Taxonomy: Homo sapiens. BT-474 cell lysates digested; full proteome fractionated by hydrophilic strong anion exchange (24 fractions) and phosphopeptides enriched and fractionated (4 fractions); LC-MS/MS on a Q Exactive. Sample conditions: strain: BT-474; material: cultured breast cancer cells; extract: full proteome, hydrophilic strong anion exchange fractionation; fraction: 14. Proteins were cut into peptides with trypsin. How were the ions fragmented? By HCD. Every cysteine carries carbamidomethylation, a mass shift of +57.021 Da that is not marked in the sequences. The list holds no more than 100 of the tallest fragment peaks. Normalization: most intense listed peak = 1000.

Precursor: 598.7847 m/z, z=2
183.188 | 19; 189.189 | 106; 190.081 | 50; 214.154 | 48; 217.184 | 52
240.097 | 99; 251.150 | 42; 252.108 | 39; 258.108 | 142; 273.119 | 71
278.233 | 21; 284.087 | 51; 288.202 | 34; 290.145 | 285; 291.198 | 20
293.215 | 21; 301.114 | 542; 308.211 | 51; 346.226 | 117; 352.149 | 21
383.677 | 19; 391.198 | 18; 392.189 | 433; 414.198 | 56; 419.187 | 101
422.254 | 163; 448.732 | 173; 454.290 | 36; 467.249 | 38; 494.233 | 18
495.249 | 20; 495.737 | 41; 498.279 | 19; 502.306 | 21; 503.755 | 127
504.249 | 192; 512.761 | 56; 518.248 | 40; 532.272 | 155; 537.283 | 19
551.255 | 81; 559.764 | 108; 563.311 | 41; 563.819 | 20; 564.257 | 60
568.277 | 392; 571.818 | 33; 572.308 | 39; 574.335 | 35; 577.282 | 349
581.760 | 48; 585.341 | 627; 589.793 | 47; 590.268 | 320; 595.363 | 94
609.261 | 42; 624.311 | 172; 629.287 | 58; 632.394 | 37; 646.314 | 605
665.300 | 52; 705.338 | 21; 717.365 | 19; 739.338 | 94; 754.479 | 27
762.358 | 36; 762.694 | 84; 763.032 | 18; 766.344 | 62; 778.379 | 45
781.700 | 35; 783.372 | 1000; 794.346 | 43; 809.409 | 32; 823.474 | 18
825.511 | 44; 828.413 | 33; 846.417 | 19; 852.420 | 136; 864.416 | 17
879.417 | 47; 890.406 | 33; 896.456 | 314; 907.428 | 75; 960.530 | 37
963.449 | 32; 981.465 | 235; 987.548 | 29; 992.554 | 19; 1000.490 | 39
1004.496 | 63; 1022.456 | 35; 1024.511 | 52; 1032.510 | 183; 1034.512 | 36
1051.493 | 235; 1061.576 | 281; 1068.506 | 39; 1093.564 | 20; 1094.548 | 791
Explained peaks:
251.150 → internal IH
252.108 → internal HN
273.119 → a2
284.087 → b2-NH3
290.145 → y2
301.114 → b2
383.677 → y6-NH3 2+
392.189 → y6 2+
414.198 → b3
419.187 → y3
448.732 → y7 2+
494.233 → internal HNLE
503.755 → y8-H2O 2+
504.249 → y8-NH3 2+
512.761 → y8 2+
532.272 → y4
551.255 → b4
590.268 → p-NH3 2+
629.287 → y5-NH3
646.314 → y5
665.300 → b5
766.344 → y6-NH3
778.379 → b6
783.372 → y6
890.406 → b7-NH3
896.456 → y7
907.428 → b7
1022.456 → b8
1024.511 → y8
Shortlist: {"[Carbamyl]-EQIHNLEDR": 0.99}
Modifications: carbamylation on the N-terminus; Theoretical neutral mass: 1195.5582 Da; Precursor error: -2.8 ppm; Cleavages seen: 8 of 8; Source protein: Golgin subfamily A member 4 (GOLGA4, Q13439); Order taken from the database: none